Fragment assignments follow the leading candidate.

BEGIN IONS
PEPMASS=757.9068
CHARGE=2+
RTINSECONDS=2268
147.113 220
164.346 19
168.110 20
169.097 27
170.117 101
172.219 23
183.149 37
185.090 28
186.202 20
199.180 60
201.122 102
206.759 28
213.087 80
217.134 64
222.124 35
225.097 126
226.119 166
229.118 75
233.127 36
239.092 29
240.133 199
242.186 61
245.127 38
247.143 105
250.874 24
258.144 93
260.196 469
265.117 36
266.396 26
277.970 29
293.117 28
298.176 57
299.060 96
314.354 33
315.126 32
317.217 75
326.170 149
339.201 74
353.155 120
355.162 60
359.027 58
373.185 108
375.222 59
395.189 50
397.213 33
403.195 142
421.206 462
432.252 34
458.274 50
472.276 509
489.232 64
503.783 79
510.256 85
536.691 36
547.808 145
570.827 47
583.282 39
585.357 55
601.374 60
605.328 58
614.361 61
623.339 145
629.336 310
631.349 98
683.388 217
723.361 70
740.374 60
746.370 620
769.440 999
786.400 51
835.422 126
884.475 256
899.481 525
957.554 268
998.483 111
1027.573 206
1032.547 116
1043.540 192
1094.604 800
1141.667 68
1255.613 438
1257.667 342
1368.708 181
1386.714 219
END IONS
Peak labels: 147.11 -> y1, 260.20 -> y2, 375.22 -> y3, 472.28 -> y4, 585.36 -> y5, 769.44 -> y7, 884.48 -> y8, 1094.60 -> y10, 547.81 -> y10 2+, 1257.67 -> y11, 629.34 -> y11 2+, 1386.71 -> y12, 258.14 -> b2, 421.21 -> b3, 631.35 -> b5, 746.37 -> b6, 1043.54 -> b9, 1255.61 -> b11, 1368.71 -> b12, 242.19 -> y2-H2O, 240.13 -> b2-H2O, 403.20 -> b3-H2O, 185.09 -> PS internal, 201.12 -> SL internal, 213.09 -> DP internal, 229.12 -> ID internal, 298.18 -> PSL internal, 326.17 -> PID internal, 489.23 -> YPID internal, 510.26 -> PIDPS internal, 623.34 -> PIDPSL internal
Peptide: KEYPIDPSLPDIK 0.99
Modified residues: none
Theoretical neutral mass: 1513.8028 Da
Precursor error: -2.5 ppm
Matched intensity: 65%
Cleavages seen: 10 of 12
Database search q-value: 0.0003
Apparently also in the isolation window: FPQLKPQEIDGIK/2 at m/z 756.93, with 245.13 -> b2, 317.22 -> y3, 373.19 -> b3, 614.36 -> b5, 899.48 -> y8, 1027.57 -> y9

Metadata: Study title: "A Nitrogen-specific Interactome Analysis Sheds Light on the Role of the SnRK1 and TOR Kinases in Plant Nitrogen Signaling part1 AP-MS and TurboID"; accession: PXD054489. Source organism: Arabidopsis thaliana. Conditions of this sample: strain: PSB-D cell culture; material: cell suspension culture cells. Digestion protease: trypsin. Instrument: Q Exactive.